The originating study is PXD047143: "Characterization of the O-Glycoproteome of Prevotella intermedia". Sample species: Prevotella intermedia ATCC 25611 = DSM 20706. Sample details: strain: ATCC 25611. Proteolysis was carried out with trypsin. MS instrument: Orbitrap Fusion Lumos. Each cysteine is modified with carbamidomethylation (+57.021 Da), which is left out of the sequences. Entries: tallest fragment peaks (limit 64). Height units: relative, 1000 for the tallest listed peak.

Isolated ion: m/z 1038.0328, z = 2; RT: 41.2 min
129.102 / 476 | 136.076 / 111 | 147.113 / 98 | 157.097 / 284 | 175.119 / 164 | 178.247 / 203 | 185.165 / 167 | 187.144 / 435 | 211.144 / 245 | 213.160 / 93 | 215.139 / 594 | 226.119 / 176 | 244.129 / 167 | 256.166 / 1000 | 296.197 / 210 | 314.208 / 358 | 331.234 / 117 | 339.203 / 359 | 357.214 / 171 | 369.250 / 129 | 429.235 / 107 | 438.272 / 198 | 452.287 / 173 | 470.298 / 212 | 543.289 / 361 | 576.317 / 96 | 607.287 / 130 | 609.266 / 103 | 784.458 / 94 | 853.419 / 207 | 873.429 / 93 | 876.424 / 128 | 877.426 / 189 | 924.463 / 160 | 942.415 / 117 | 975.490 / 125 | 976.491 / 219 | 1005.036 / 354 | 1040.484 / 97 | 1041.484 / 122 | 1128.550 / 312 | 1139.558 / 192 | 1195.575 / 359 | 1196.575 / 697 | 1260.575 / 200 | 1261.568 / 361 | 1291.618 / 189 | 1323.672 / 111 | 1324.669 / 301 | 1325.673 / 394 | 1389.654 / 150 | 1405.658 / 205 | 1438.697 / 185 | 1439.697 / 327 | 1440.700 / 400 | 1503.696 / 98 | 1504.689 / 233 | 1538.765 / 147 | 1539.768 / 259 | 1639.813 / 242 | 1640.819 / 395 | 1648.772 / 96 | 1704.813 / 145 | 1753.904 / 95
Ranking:
1. TIVLDKNYGFAGGYNMALK [confident]
PTMs: none
Molecular formula: C95H147N23O27S
Precursor mass error: -2.3 ppm
Cleavages seen: 11 of 18
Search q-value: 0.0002
Neutral mass: 2074.051 Da
Assignments: b2 at 215.139 | y1-H2O at 129.102 | a2 at 187.144 | b3 at 314.208 | y11 at 1128.550 | b3-H2O at 296.197 | y8 at 853.419 | y13 at 1405.658 | y12 at 1291.618 | internal LDK at 357.214 | y9 at 924.463 | y3 at 331.234 | Y immonium at 136.076 | y1 at 147.113 | y5 at 576.317 | y15 at 1648.772 | b7 at 784.458